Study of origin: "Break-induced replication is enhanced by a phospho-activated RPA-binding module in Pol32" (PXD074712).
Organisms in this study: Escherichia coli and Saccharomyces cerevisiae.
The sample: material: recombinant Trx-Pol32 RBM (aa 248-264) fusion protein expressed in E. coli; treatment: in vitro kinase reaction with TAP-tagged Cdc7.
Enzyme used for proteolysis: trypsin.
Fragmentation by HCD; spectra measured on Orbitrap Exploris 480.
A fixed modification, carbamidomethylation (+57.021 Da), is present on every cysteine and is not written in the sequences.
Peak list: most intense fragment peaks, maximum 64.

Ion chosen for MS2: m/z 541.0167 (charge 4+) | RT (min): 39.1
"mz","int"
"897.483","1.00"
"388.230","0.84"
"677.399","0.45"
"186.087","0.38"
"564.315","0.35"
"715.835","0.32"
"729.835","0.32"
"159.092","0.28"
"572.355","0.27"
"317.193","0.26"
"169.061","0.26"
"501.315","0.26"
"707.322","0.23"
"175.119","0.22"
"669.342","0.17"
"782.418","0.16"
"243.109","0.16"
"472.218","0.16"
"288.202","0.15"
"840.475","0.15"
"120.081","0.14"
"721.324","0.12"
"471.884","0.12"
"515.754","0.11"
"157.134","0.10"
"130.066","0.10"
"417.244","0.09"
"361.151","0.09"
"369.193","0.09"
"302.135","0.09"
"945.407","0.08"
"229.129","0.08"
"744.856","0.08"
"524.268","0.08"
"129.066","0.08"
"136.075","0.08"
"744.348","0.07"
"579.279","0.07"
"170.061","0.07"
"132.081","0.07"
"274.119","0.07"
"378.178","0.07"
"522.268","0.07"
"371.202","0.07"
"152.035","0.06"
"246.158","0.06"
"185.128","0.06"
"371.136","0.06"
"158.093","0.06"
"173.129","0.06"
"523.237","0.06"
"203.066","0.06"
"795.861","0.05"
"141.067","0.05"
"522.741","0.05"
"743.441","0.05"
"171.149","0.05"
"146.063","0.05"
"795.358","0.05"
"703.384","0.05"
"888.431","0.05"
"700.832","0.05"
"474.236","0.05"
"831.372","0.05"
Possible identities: {"WSLVGEHNMHN[-17.0265]GLMAIAAAR": "very weak", "WSLVGEHN[-17.0265]MHNGLMAIAAAR": "very weak"}
The fragments leave the site open.
Neutral mass: 2160.038 Da
Assignments (top candidate): {"y1-NH3+": 158.093, "imm W": 159.092, "y1+": 175.119, "y2-NH3+": 229.129, "y2+": 246.158, "b2+": 274.119, "y3+": 317.193, "b3-H2O+": 369.193, "y4-NH3+": 371.202, "y4+": 388.230, "y5+": 501.315, "y6+": 572.355, "b13-NH3++": 721.324, "b13++": 729.835, "b14++": 795.358, "b14++ M+1": 795.861}